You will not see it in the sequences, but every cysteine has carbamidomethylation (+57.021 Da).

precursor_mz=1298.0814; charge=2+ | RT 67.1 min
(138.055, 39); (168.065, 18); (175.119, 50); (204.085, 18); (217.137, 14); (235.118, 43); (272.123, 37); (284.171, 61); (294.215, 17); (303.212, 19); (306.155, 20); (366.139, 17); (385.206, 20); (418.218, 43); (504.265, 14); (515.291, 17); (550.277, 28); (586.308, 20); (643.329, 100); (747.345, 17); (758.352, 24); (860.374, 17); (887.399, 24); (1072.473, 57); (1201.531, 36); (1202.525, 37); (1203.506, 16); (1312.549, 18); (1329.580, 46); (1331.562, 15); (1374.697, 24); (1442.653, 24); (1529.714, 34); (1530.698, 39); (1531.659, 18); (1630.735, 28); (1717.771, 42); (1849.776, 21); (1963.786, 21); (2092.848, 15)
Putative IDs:
1. STTLTQDMSTSLQEGQEDGPAGWR	0.99
Elemental formula: C106H167N31O43S | Mass error: -2.8 ppm | Backbone bonds with an ion: 14 of 23 | Measured neutral mass: 2594.148 Da | Order not fixed by the main ion series: S1-T5, Q6-D7, T10-S11, G15-Q16, P20-A21, G22-W23
Marked peaks: y6 at 643.329, y10 at 1072.473, y1 at 175.119, y12 at 1329.580, y3 at 418.218, y16 at 1717.771, y11 isotope at 1202.525, b3-H2O at 272.123, y11 at 1201.531, y15 at 1630.735, y8 at 887.399, y7 at 758.352, y13 at 1442.653, b4-H2O at 385.206, y5 at 586.308, y12-NH3 at 1312.549, b8-H2O at 860.374, b7 at 747.345, b5 at 504.265

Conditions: Organism: Homo sapiens. Recorded for this sample: extract: whole proteome; method: triplex SILAC (light/medium/heavy), basic reversed-phase fractionation, Q Exactive; silac mix: light lenalidomide 1 uM, medium lenalidomide 10 uM, heavy DMSO; fraction: 20. The protease here was trypsin. Acquired with HCD fragmentation.